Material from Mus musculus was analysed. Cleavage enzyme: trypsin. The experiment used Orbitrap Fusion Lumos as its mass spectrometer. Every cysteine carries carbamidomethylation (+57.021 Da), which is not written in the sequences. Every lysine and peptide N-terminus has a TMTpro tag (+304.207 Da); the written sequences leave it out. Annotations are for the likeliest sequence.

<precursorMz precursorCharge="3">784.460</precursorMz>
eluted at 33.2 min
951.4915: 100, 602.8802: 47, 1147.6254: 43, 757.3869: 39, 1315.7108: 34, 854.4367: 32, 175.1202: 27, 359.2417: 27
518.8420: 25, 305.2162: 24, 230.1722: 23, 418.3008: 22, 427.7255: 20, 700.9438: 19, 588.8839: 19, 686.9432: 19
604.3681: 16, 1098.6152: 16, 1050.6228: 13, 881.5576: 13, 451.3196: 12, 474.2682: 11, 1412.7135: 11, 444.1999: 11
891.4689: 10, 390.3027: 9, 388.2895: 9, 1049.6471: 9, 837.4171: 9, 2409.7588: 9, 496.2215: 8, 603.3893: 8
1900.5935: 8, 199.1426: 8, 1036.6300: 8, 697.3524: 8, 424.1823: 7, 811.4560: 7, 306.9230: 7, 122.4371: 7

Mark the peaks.
175.1202 is y1 +R | 359.2417 is y3 +AL | 474.2682 is y4 +D | 757.3869 is y7 +PGE | 854.4367 is y8 +P | 427.7255 is y8(2+) | 951.4915 is y9 +P | 1147.6254 is y11 +PV | 1315.7108 is y13 +PA | 418.3008 is b1 +L | 604.3681 is b3 +GE | 518.8420 is b4(2+) +K | 602.8802 is b6(2+) +PA | 700.9438 is b8(2+) +PV | 837.4171 is y8-NH3 | 390.3027 is a1 | 305.2162 is intact tag

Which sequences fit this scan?
LGEKPAPVPPPGEDALR, probability 99%

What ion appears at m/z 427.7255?
Assignment for m/z 427.7255: y8(2+), i.e. the last 8 residues (PPGEDALR), charge 2+.

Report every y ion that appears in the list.
y1, y3, y4, y7, y8, y9, y11 and y13.